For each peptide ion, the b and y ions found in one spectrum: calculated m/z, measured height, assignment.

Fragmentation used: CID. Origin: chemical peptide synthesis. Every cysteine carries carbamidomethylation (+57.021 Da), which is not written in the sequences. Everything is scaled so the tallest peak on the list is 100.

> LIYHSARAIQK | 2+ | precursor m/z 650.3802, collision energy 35
227.1754 9 b2
275.1714 7 y2
388.2554 5 y3
390.2387 3 b3
455.7645 33 y8^2+
456.7561 11 b8^2+
459.2926 6 y4
513.2982 18 b9^2+
527.2977 15 b4
537.2961 100 y9^2+
577.3275 100 b10^2+
593.8382 12 y10^2+
614.3297 15 b5
615.3937 10 y5
685.3668 5 b6
686.4308 14 y6
773.4628 49 y7
841.4679 8 b7
910.5217 20 y8
912.5050 9 b8
1025.5891 48 b9
1073.5851 19 y9
1153.6477 17 b10

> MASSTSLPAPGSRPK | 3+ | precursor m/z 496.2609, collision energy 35
203.0849 8 b2
290.1169 2 b3
321.1901 14 y6^2+
405.2350 11 y8^2+
461.7771 2 y9^2+
478.1966 6 b5
487.2987 5 y4
505.2931 4 y10^2+
544.3202 1 y5
555.8170 7 y11^2+
599.3329 11 y12^2+
641.3729 8 y6
642.8489 100 y13^2+
670.8350 1 b14^2+
678.3127 42 b7
809.4628 2 y8

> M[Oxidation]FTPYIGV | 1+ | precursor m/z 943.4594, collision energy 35
288.1918 2 y3
295.1111 4 b2
396.1588 8 b3
548.3079 79 y5
649.3555 13 y6
656.2748 16 b5
769.3589 100 b6
826.3804 14 b7

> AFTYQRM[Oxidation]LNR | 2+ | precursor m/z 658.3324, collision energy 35
219.1128 15 b2
289.1619 10 y2
320.1605 30 b3
402.2459 30 y3
457.7131 15 b7^2+
483.2238 10 b4
514.2551 15 b8^2+
549.2814 100 y4
571.2766 20 b9^2+
611.2824 50 b5
622.8138 55 y9^2+
767.3835 60 b6
914.4189 10 b7
1027.5029 45 b8
1141.5459 100 b9

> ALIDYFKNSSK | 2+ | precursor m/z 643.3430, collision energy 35
185.1284 2 b2
234.1448 2 y2
298.2125 3 b3
321.1768 4 y3
413.2395 7 b4
435.2198 13 y4
437.2269 15 y7^2+
494.7404 23 y8^2+
551.2824 100 y9^2+
563.3148 15 y5
576.3028 4 b5
607.8244 9 y10^2+
710.3832 31 y6
723.3712 4 b6
851.4662 2 b7
873.4465 33 y7
965.5091 3 b8
988.4734 52 y8
1052.5411 3 b9
1101.5575 23 y9
1139.5731 4 b10

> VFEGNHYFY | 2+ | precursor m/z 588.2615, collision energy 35
182.0812 34 y1
247.1441 36 b2
329.1496 21 y2
376.1867 12 b3
400.6718 2 y6^2+
424.1903 34 b7^2+
465.1931 11 y7^2+
492.2129 5 y3
497.7245 38 b8^2+
538.7272 34 y8^2+
629.2719 2 y4
684.3100 5 b6
743.3148 5 y5
800.3362 45 y6
847.3734 25 b7
929.3788 79 y7
994.4418 100 b8
1076.4473 5 y8

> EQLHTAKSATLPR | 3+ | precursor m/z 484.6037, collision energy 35
175.1190 2 y1
258.1085 1 b2
272.1717 5 y2
322.6899 6 y6^2+
385.2558 5 y3
386.7374 5 y7^2+
404.7192 2 b7^2+
422.2560 12 y8^2+
448.2352 4 b8^2+
472.7798 100 y9^2+
486.3035 8 y4
508.2514 2 b4
541.3093 10 y10^2+
557.3406 9 y5
597.8513 9 y11^2+
639.3461 1 b12^2+
644.3726 19 y6
661.8806 14 y12^2+
680.3362 2 b6
772.4676 1 y7

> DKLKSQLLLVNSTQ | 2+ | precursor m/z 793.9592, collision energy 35
244.1292 3 b2
248.1241 5 y2
335.1561 5 y3
357.2133 5 b3
407.2451 2 b7^2+
449.1991 18 y4
485.3082 7 b4
520.3292 3 b9^2+
548.2675 20 y5
569.8633 5 b10^2+
572.3402 3 b5
615.8563 4 y11^2+
626.8848 10 b11^2+
661.3515 33 y6
670.4008 8 b12^2+
672.3983 5 y12^2+
700.3988 9 b6
720.9247 50 b13^2+
736.4457 50 y13^2+
774.4356 29 y7
813.4828 19 b7
887.5197 5 y8
926.5670 60 b8
1015.5782 5 y9
1039.6510 62 b9
1102.6102 10 y10
1138.7194 100 b10
1230.7052 9 y11
1252.7623 18 b11
1339.7944 9 b12
1343.7893 11 y12
1440.8420 7 b13